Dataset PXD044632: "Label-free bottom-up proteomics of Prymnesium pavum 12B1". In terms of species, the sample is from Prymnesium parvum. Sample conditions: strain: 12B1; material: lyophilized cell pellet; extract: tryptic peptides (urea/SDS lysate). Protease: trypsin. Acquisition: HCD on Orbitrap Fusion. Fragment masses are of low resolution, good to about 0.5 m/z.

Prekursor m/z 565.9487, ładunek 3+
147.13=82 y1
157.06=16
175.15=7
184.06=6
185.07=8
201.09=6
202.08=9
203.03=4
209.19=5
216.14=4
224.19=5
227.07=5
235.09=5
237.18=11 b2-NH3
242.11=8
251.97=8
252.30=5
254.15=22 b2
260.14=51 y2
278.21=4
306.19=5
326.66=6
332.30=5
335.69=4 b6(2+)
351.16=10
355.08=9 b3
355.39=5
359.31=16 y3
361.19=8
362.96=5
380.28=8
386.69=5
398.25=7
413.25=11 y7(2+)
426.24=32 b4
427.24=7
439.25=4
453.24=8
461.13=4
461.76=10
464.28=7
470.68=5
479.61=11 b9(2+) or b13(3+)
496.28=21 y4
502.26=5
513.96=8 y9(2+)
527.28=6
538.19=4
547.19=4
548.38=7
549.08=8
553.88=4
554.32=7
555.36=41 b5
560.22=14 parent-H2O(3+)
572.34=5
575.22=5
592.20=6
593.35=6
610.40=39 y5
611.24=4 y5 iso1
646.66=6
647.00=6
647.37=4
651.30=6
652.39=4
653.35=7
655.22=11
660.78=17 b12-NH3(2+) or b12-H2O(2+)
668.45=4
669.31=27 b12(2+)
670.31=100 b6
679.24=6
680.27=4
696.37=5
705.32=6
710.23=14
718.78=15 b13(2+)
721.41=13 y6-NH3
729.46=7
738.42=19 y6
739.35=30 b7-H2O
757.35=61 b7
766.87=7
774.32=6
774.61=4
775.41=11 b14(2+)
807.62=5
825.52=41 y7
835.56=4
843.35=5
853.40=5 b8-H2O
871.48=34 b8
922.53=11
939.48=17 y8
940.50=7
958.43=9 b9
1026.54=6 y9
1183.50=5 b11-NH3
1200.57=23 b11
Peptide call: RPTAEDSNSQNHVLK
Certainty: almost certain, 99%
Calculated mass: 1694.8336 Da
Precursor mass error: -5.5 ppm
Matched intensity: 66%
Bonds covered: 13 of 14
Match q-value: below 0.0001
From protein: Arf-GAP domain-containing protein (AB1Y20_006261, A0AB34J5G3)
Residues whose order the peaks leave open: R1-P2